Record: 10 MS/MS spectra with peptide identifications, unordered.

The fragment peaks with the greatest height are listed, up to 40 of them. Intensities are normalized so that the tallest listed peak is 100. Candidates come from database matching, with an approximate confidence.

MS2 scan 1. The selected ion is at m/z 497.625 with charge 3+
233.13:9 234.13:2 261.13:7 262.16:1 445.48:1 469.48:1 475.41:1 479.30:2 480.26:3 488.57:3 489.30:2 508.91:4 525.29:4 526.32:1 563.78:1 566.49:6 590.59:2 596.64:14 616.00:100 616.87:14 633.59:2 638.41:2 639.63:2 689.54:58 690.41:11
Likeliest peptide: IFVDIEK(+8.01)LPWSK(+8.01)
Confidence in the match: 99%
Molecular formula: C60[13C]12H111N11[15N]4O18
Residues whose order the peaks leave open: I5-L8, P9-K12
What each peak is: y10++ = 616.00; y11++ = 689.54; a2 = 233.13; b2 = 261.13; y9++ = 566.49; y8++ = 508.91; y4 = 525.29; y4 iso1 = 526.32

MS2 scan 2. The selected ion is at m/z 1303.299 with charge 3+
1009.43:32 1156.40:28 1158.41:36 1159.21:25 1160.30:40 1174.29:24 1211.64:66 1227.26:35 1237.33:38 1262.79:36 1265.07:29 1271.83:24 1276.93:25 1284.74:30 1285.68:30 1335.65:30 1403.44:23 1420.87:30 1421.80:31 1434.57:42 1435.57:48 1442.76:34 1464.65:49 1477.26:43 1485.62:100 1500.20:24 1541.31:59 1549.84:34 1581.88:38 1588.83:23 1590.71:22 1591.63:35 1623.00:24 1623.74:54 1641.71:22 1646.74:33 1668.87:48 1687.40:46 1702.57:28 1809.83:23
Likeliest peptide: EFLLLEYASGLFAHPSLWQ(+0.98)LGVDYFDYC(+57.02)PELGR via the M+1 peak
Confidence in the match: 90%
Molecular formula: C185H260N40O52S
Residues whose order the peaks leave open: E1-L4, S9-F12, P15-L20, G21-V22, D23-Y24, D26-Y27, P29-R33
What each peak is: y25++ = 1464.65; b28++ = 1668.87; y11 = 1434.57; y27++ = 1581.88; b22++ = 1237.33; y21++ = 1262.79; y19++ = 1158.41; y20++ = 1227.26; b14 = 1591.63; y28++ = 1646.74; y8 = 1009.43; y9 = 1156.40; y29++ = 1702.57; y26++ = 1500.20; b27++ = 1588.83; y13 = 1590.71

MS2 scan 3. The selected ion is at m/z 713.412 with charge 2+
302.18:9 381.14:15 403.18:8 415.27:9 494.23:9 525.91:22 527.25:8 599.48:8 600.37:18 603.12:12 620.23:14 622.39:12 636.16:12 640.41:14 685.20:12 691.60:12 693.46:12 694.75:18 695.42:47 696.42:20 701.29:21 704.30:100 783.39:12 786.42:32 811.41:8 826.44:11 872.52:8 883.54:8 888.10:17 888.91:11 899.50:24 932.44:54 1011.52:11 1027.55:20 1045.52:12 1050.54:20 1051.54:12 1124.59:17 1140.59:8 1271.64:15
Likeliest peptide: SVVLQLADGQIFK(+8.01)
Confidence in the match: 99%
Molecular formula: C59[13C]6H108N14[15N]2O19
Residues whose order the peaks leave open: S1-V3, A7-D8
What each peak is: prec-H2O++ = 704.30; y7 = 786.42; y8 = 899.50; y9 = 1027.55; y5 = 600.37; b11 = 1124.59; b12 = 1271.64; b6 = 640.41; b7-H2O = 693.46; b6-H2O = 622.39; b10 = 1011.52; b8 = 826.44; y2 = 302.18; y3 = 415.27; y10 = 1140.59; b9 = 883.54; b5 = 527.25

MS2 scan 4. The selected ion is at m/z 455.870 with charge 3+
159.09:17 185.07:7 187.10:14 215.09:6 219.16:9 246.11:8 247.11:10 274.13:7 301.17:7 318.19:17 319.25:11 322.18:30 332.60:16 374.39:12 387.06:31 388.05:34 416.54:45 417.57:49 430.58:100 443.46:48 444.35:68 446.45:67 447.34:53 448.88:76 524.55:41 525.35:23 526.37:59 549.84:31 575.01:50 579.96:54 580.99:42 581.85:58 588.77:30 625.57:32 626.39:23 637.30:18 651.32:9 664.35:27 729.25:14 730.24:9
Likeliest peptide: DAQHYGGWEHR(+10.01)
Confidence in the match: 98%
Molecular formula: C53[13C]6H78N16[15N]4O18
Residues whose order the peaks leave open: H4-G7, W8-E9
What each peak is: y8++ = 526.37; y10+++ = 417.57; y2 = 322.18; y4 = 637.30; Imm-W = 159.09; b2 = 187.10; b7 = 729.25; b7 iso1 = 730.24; y1 = 185.07

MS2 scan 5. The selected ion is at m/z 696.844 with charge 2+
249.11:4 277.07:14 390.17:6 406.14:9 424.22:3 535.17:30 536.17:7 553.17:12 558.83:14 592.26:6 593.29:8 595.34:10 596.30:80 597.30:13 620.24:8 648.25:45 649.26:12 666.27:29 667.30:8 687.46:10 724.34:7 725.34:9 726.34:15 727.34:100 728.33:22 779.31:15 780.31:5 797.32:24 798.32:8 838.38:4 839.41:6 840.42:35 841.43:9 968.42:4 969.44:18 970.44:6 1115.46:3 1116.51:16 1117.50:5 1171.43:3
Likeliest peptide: EFFEIMPNYAK(+4.03)
Confidence in the match: 99%
Molecular formula: C66H89[2H]4N13O18S
Residues whose order the peaks leave open: E1-F2, P7-Y9, A10-K11
What each peak is: y6 = 727.34; y5 = 596.30; b5-H2O = 648.25; y7 = 840.42; b4-H2O = 535.17; b5 = 666.27; b6 = 797.32; y6 iso1 = 728.33; y8 = 969.44; y9 = 1116.51; b6-H2O = 779.31; b2 = 277.07; y9++ = 558.83; y5 iso1 = 597.30; b5-H2O iso1 = 649.26; b4 = 553.17; y7 iso1 = 841.43; b3-H2O = 406.14; b5 iso1 = 667.30; b6 iso1 = 798.32; y8 iso1 = 970.44; y9 iso1 = 1117.50; a2 = 249.11; b3 = 424.22; b9 = 1171.43

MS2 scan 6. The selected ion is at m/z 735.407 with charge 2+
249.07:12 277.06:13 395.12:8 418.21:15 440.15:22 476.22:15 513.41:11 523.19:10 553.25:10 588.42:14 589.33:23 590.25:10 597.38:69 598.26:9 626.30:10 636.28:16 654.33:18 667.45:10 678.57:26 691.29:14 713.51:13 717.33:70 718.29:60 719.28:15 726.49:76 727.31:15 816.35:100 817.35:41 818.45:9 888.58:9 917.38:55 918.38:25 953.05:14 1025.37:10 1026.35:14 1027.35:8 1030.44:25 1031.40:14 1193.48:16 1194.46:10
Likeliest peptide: YLYLTPQDYK(+4.03)R(+6.02)
Confidence in the match: 99%
Molecular formula: C63[13C]6H98[2H]4N16O19
Residues whose order the peaks leave open: Y1-L2, Q7-D8, Y9-R11
What each peak is: y6 = 816.35; prec-H2O++ = 726.49; y9++ = 597.38; y7 = 917.38; y6 iso1 = 817.35; y7 iso1 = 918.38; y8 = 1030.44; b3 = 440.15; b5 = 654.33; y9 = 1193.48; b5-H2O or b10-H2O++ = 636.28; y3 = 476.22; y5 = 719.28; y8 iso1 = 1031.40; b2 = 277.06; a2 = 249.07; b4 = 553.25; y9 iso1 = 1194.46

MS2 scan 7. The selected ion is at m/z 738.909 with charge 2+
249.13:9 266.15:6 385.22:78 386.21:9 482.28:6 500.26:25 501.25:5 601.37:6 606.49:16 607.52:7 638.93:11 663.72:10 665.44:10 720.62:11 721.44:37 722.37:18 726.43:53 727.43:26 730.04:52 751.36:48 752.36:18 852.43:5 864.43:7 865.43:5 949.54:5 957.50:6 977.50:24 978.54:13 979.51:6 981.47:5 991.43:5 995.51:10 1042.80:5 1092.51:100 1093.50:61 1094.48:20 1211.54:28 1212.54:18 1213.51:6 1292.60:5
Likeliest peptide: VR(+10.01)PC(+57.02)IDLIDSLR(+10.01)
Confidence in the match: 99%
Molecular formula: C50[13C]12H109N11[15N]8O19S
Residues whose order the peaks leave open: V1-R2, P3-D6, S10-L11
What each peak is: b9 = 1092.51; y3 = 385.22; b9 iso1 = 1093.50; y6 = 726.43; prec-H2O++ = 730.04; b6 = 751.36; y10 = 1211.54; y6 iso1 = 727.43; y4 = 500.26; b8 = 977.50; y10 iso1 = 1212.54; b6 iso1 = 752.36; y10++ = 606.49; b8 iso1 = 978.54; y3 iso1 = 386.21; b2-NH3 = 249.13; b7 = 864.43; b2 = 266.15; y4-H2O = 482.28; b11 = 1292.60; y4 iso1 = 501.25; a8 = 949.54; b7 iso1 = 865.43

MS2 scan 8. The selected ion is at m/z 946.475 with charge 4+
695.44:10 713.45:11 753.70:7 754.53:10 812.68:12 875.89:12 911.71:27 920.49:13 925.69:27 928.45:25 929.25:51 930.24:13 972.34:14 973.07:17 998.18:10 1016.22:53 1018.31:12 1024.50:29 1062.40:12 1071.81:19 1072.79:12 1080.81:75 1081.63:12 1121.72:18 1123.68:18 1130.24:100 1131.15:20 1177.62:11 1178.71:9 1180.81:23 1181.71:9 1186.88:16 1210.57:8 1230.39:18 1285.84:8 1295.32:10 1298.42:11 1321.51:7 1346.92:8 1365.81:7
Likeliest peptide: TGPAATTLPDGAAAESLVESSEVAVIGFFK(+8.01)DVESDSAK(+8.01)
Confidence in the match: 90%
Molecular formula: C152[13C]12H260N36[15N]4O61
Residues whose order the peaks leave open: T1-L8, P9-A12, A13-E15, E22-K38
What each peak is: y21++ = 1130.24; y20++ = 1080.81; y19++ = 1016.22; y17++ = 929.25; y30+++ = 1024.50; y23++ = 1230.39; y22++ = 1186.88; b20++ = 920.49; b8 = 713.45; b14-H2O or y22-H2O++ = 1177.62; b8-H2O = 695.44; y24-H2O++ = 1285.84; y26++ = 1365.81; y21+++ = 753.70

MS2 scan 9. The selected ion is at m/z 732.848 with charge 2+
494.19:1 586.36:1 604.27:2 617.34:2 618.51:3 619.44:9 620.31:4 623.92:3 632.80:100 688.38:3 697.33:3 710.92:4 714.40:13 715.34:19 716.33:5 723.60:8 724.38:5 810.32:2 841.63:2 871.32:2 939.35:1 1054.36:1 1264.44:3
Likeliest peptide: SIPLDEGEDEAQR(+6.02)
Confidence in the match: 85%
Molecular formula: C53[13C]6H95N17O26
Residues whose order the peaks leave open: S1-I2, P3-L4, D5-E6, G7-R13
What each peak is: y11++ = 632.80; y11-H2O++ = 623.92; y11 = 1264.44; y7 = 810.32; y9 = 1054.36

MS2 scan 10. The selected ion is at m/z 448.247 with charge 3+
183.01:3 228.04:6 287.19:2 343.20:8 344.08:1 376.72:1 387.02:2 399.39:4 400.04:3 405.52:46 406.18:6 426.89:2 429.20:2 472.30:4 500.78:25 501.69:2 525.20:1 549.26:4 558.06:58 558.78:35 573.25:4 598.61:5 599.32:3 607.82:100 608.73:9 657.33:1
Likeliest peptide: GAVDGGLSIPHSTK(+4.03)
Confidence in the match: 99%
Molecular formula: C57H91[2H]4N17O20
Residues whose order the peaks leave open: G1-A2, G6-S8, P10-K14
What each peak is: y12++ = 607.82; y11++ = 558.06; y12+++ = 405.52; y10++ = 500.78; b4 = 343.20; b3 = 228.04; y9++ = 472.30; y11-H2O++ = 549.26; y5 = 573.25; b5 = 400.04; b8 = 657.33

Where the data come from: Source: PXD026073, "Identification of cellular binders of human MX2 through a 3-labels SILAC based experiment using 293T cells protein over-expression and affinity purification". Sample species: Homo sapiens. Protease for the digest: trypsin. MS used: LTQ Orbitrap Velos. Fragment m/z values are accurate only to about 0.5.